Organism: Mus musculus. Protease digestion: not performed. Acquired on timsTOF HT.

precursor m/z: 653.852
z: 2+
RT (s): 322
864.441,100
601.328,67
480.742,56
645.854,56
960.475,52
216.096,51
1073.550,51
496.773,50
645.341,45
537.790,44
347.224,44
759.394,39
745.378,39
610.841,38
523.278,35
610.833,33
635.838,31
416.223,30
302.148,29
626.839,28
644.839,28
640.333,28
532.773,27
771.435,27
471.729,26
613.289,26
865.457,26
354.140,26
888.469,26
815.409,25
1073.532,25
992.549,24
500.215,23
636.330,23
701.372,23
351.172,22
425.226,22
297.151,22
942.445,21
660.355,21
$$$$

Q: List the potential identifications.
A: SQVKSQSSQLKS (99%)

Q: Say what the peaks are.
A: 216.096 -> b2 | 297.151 -> b3-H2O | 347.224 -> y3 | 471.729 -> b9-H2O^2 | 480.742 -> b9^2 | 496.773 -> y9^2 | 537.790 -> y10-NH3^2 | 601.328 -> b11^2 | 640.333 -> b6-H2O | 644.839 -> p-H2O^2 | 645.341 -> p-NH3^2 | 745.378 -> b7 | 759.394 -> y7-H2O | 864.441 -> y8 | 960.475 -> b9 | 992.549 -> y9 | 1073.550 -> b10

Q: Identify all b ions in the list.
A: b2, b7, b9, b10 and b11.